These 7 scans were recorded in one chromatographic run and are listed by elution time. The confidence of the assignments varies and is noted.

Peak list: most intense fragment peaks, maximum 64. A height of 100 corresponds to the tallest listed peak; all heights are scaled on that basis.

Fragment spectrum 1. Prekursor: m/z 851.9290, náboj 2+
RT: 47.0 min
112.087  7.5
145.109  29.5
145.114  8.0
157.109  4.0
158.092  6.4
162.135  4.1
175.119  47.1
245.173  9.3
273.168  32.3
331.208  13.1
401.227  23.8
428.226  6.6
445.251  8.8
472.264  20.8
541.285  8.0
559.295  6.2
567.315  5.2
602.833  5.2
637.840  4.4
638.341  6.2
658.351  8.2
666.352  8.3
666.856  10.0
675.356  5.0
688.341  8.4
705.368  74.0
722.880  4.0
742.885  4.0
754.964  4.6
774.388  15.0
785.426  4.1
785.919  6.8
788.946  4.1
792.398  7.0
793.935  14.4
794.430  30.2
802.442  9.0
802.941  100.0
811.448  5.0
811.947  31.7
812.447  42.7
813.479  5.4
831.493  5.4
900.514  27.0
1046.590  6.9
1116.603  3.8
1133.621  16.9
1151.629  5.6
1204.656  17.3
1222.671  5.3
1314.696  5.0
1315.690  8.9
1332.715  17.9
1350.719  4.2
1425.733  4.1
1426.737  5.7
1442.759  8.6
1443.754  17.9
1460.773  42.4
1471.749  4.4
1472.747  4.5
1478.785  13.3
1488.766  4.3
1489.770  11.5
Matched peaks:
175.119 y1 +R
331.208 y3 +GV
445.251 y4 +N
705.368 y6 +PY
273.168 b1 +(itraq4)-Q
401.227 b2 +Q
472.264 b3 +A
559.295 b4 +S
831.493 b5 +K(itraq4)
157.109 y1-H2O
158.092 y1-NH3
428.226 y4-NH3
688.341 y6-NH3
774.388 y7-H3PO4
1046.590 y8-H3PO4
1133.621 y9-H3PO4
567.315 y9-H3PO4^2+
1204.656 y10-H3PO4
602.833 y10-H3PO4^2+
1332.715 y11-H3PO4
666.856 y11-H3PO4^2+
541.285 b4-H2O
813.479 b5-H2O
900.514 b6-H3PO4
637.840 b9-H3PO4^2+
666.352 b10-H3PO4^2+
245.173 a1
802.941 parent-H3PO4^2+
112.087 imm(R-NH3)
145.109 cleaved tag
638.341 b9-H3PO4^2+ isotope
Putative peptide: (itraq4)-QQASK(itraq4)S(ph)PYNGVR - 99%
Modified residues: an iTRAQ 4-plex tag on the N-terminus, an iTRAQ 4-plex tag on K5 and phosphorylation on S6

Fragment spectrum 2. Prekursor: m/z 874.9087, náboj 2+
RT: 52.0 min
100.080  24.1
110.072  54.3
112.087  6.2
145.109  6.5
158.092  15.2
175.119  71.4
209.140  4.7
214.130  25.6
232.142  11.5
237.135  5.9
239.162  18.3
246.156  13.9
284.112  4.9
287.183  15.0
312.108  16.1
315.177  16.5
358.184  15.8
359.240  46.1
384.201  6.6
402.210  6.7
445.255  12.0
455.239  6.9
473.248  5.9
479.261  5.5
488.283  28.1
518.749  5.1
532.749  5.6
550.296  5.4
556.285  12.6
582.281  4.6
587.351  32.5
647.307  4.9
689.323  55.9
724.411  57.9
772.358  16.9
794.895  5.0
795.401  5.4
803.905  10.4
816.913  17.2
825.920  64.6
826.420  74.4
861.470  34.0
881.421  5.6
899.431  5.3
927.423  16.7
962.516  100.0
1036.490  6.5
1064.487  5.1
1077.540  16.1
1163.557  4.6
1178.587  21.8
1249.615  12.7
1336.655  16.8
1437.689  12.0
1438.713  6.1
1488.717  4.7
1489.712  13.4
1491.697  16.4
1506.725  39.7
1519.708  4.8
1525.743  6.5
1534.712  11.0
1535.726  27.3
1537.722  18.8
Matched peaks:
175.119 y1 +R
246.156 y2 +A
359.240 y3 +L
488.283 y4 +E
587.351 y5 +V
724.411 y6 +H
861.470 y7 +H
962.516 y8 +T
1077.540 y9 +D
1178.587 y10 +T
1249.615 y11 +A
1336.655 y12 +S
312.108 b1 +(itraq4)-S(ph)
158.092 y1-NH3
315.177 b2-H3PO4
402.210 b3-H3PO4
473.248 b4-H3PO4
689.323 b6-H3PO4
927.423 b8-H3PO4
1064.487 b9-H3PO4
532.749 b9-H3PO4^2+
1163.557 b10-H3PO4
582.281 b10-H3PO4^2+
284.112 a1
825.920 parent-H3PO4^2+
209.140 internal HV-CO
237.135 internal HV
479.261 internal HVEL
110.072 imm(H)
112.087 imm(R-NH3)
145.109 cleaved tag
826.420 parent-H3PO4^2+ isotope
Putative peptide: (itraq4)-S(ph)TSATDTHHVELAR - 90% / (itraq4)-ST(ph)SATDTHHVELAR - 5%
The site of the modification is ambiguous.
Modified residues: an iTRAQ 4-plex tag on the N-terminus and phosphorylation on S1

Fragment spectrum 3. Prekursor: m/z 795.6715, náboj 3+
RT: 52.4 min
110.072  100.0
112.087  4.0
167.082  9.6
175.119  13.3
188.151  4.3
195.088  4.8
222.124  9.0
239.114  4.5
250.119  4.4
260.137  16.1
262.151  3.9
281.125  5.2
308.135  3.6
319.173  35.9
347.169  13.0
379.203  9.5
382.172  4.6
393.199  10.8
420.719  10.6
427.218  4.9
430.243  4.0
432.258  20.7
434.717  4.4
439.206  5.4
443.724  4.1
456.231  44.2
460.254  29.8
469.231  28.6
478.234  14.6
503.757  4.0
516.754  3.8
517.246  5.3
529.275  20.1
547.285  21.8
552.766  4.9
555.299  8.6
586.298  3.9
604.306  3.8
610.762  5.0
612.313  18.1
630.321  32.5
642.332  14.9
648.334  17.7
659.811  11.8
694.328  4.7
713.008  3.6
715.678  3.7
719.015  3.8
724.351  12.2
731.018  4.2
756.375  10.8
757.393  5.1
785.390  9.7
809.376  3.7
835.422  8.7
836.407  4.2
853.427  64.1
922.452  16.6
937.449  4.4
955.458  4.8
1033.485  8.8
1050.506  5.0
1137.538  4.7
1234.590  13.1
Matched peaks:
175.119 y1 +R
262.151 y2 +S
319.173 y3 +G
456.231 y4 +H
555.299 y5 +V
642.332 y6 +S
756.375 y7 +N
853.427 y8 +P
427.218 y8^2+
260.137 b1 +(itraq4)-D
347.169 b2 +S
460.254 b3 +L
547.285 b4 +S
648.334 b5 +T
785.390 b6 +H
393.199 b6^2+
443.724 b7^2+ +T
439.206 y4-NH3
835.422 y8-H2O
836.407 y8-NH3
922.452 y9-H3PO4
1050.506 y10-H3PO4
1137.538 y11-H3PO4
1234.590 y12-H3PO4
529.275 b4-H2O
630.321 b5-H2O
434.717 b7-H2O^2+
955.458 b8-H3PO4
478.234 b8-H3PO4^2+
432.258 a3
757.393 a6
195.088 internal HG
239.114 internal TH
110.072 imm(H)
112.087 imm(R-NH3)
Putative peptide: (itraq4)-DSLSTHTS(ph)PSQS(ph)PNSVHGSR - 80% / (itraq4)-DSLSTHT(ph)SPSQS(ph)PNSVHGSR - 20%
The site of the modification is ambiguous.

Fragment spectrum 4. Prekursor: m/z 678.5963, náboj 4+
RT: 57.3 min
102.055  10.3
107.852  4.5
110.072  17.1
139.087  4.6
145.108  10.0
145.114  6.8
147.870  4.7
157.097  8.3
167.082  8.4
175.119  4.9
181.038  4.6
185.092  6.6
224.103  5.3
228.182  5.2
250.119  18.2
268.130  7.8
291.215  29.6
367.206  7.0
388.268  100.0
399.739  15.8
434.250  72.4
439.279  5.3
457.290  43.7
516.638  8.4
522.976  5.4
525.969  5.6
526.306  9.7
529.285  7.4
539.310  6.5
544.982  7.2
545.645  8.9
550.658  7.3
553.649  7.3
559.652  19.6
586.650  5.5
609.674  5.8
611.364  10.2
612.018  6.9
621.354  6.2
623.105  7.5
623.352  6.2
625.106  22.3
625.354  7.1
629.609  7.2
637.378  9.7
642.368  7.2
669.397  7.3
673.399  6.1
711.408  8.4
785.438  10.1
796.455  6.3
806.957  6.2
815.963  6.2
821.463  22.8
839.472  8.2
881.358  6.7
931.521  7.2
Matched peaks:
291.215 y1 +K(itraq4)
388.268 y2 +P
673.399 y5 +PTS
529.285 b4
642.368 b5 +I
399.739 b6^2+ +R
457.290 y3-H2O
839.472 y7-H3PO4
434.250 b7-H3PO4^2+
669.397 b10-H3PO4^2+
157.097 internal SP-CO
167.082 internal SP-H2O
185.092 internal SP
110.072 imm(H)
145.108 cleaved tag
Putative peptide: (itraq4)-AQGQIRS(ph)PTK(itraq4)THTPS(ph)PTSPK(itraq4) - 50% / (itraq4)-AQGQIRS(ph)PTK(itraq4)THT(ph)PSPTSPK(itraq4) - 20% / (itraq4)-AQGQIRS(ph)PTK(itraq4)THTPSPTS(ph)PK(itraq4) - 15%
The site of the modification is ambiguous.

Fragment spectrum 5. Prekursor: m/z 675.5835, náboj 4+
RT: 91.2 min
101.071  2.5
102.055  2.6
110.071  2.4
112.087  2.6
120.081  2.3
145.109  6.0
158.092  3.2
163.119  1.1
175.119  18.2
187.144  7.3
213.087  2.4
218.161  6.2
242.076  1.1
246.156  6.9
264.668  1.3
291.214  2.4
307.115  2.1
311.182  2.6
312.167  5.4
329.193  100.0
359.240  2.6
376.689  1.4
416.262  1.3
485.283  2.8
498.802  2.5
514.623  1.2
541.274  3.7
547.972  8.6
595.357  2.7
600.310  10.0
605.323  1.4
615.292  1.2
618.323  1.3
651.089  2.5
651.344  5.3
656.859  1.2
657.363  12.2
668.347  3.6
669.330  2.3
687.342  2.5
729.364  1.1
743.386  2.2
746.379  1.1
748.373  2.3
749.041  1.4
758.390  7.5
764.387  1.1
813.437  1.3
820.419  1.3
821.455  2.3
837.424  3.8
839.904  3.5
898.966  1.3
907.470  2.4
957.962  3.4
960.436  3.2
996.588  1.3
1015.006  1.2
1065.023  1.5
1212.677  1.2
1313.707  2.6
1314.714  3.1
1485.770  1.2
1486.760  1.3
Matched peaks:
175.119 y1 +R
329.193 y3 +PG
541.274 y5 +PD
485.283 y11^3+
821.455 y13^2+ +TS
547.972 y13^3+
907.470 y15^2+ +GD
605.323 y15^3+
246.156 b1 +(itraq4)-T
359.240 b2 +L
416.262 b3 +G
618.323 b5 +SD
158.092 y1-NH3
311.182 y3-H2O
312.167 y3-NH3
898.966 y15-NH3^2+
600.310 b5-H2O
687.342 b6-H3PO4
960.436 b9-H3PO4
839.904 b14-H3PO4^2+
218.161 a1
651.089 parent-H3PO4^4+
213.087 internal PD
102.055 imm(E)
112.087 imm(R-NH3)
145.109 cleaved tag
651.344 parent-H3PO4^4+ isotope
Putative peptide: (itraq4)-TLGSDS(ph)TGDTSEK(itraq4)ELLRPDPGR - 60% / (itraq4)-TLGSDST(ph)GDTSEK(itraq4)ELLRPDPGR - 20% / (itraq4)-TLGS(ph)DSTGDTSEK(itraq4)ELLRPDPGR - 15%
The site of the modification is ambiguous.

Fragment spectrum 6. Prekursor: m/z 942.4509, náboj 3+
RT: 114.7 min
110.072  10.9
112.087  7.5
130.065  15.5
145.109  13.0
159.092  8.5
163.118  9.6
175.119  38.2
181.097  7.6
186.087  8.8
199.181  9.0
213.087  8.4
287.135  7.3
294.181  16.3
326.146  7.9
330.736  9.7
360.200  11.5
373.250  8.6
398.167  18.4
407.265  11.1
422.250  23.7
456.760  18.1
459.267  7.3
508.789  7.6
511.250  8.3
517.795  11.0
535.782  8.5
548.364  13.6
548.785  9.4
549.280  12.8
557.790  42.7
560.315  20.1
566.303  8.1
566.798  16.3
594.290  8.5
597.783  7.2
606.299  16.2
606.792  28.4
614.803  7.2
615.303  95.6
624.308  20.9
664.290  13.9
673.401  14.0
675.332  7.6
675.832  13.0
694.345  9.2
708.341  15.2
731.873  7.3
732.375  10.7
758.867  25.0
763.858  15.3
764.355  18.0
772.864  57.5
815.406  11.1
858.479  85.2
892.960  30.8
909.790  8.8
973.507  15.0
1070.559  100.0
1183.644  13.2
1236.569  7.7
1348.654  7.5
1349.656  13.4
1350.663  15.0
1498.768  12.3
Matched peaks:
175.119 y1 +R
360.200 y3 +GQ
459.267 y4 +V
560.315 y5 +T
673.401 y6 +I
858.479 y8 +GQ
973.507 y9 +D
1070.559 y10 +P
535.782 y10^2+
1183.644 y11 +I
1498.768 y13 +WE
422.250 b6^2+
664.290 b10^2+
456.760 b7-H3PO4^2+
557.790 b9-H3PO4^2+
615.303 b10-H3PO4^2+
708.341 b11-H3PO4^2+
772.864 b12-H3PO4^2+
909.790 parent-H3PO4^3+
186.087 internal GQ
213.087 internal PD
398.167 internal PDGQ
511.250 internal PDGQI
112.087 imm(R-NH3)
159.092 imm(W)
145.109 cleaved tag
Putative peptide: (itraq4)-TLGRRDS(ph)SDDWEIPDGQITVGQR - 90% / (itraq4)-TLGRRDSS(ph)DDWEIPDGQITVGQR - 5%
The site of the modification is ambiguous.
Modified residues: an iTRAQ 4-plex tag on the N-terminus and phosphorylation on S7

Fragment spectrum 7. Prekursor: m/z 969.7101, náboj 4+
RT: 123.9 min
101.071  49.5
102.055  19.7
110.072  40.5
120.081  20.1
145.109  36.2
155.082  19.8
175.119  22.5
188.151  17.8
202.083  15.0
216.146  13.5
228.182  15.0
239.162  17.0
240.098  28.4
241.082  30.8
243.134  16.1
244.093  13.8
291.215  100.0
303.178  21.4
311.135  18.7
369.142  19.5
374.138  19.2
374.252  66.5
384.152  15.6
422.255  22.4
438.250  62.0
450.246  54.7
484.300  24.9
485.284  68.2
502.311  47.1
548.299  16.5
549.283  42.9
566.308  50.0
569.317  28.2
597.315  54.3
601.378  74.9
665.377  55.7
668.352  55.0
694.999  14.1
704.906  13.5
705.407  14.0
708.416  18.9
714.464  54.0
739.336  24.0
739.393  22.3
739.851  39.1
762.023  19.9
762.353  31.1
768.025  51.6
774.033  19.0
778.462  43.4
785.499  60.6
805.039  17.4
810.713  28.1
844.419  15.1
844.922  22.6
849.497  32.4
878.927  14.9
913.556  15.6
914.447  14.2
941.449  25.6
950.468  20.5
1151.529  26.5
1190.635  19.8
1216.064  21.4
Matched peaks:
291.215 y1 +K(itraq4)
438.250 y2 +M(ox)
566.308 y3 +Q
665.377 y4 +V
778.462 y5 +L
849.497 y6 +A
216.146 b1 +(itraq4)-A
303.178 b2 +S
450.246 b3 +F
597.315 b4 +F
668.352 b5 +A
739.393 b6 +A
941.449 b8 +SD
844.419 b14^2+
374.252 y2-CH4SO
502.311 y3-CH4SO
548.299 y3-H2O
549.283 y3-NH3
601.378 y4-CH4SO
714.464 y5-CH4SO
785.499 y6-CH4SO
913.556 y7-CH4SO
878.927 b15-H3PO4^2+
914.447 b16-H3PO4^2+
188.151 a1
422.255 a3
569.317 a4
202.083 internal SN
243.134 internal LE
244.093 internal EN
101.071 imm(Q)
102.055 imm(E)
110.072 imm(H)
120.081 imm(F)
145.109 cleaved tag
844.922 b14^2+ isotope
Putative peptide: (itraq4)-ASFFAASDENHRPLS(ph)AASNSDQLEEQALVQM(ox)K(itraq4) - 75% / (itraq4)-ASFFAAS(ph)DENHRPLSAASNSDQLEEQALVQM(ox)K(itraq4) - 20%
The site of the modification is ambiguous.

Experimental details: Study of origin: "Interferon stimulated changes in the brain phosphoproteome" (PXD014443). Species sampled: Mus musculus. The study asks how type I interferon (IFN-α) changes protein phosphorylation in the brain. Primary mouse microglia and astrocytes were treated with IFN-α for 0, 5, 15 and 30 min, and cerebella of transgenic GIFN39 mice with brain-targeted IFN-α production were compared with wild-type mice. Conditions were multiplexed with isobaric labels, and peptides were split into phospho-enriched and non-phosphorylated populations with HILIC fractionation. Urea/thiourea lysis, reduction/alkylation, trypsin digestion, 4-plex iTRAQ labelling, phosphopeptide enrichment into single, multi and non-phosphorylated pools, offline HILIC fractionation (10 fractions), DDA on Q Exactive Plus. Digested with trypsin.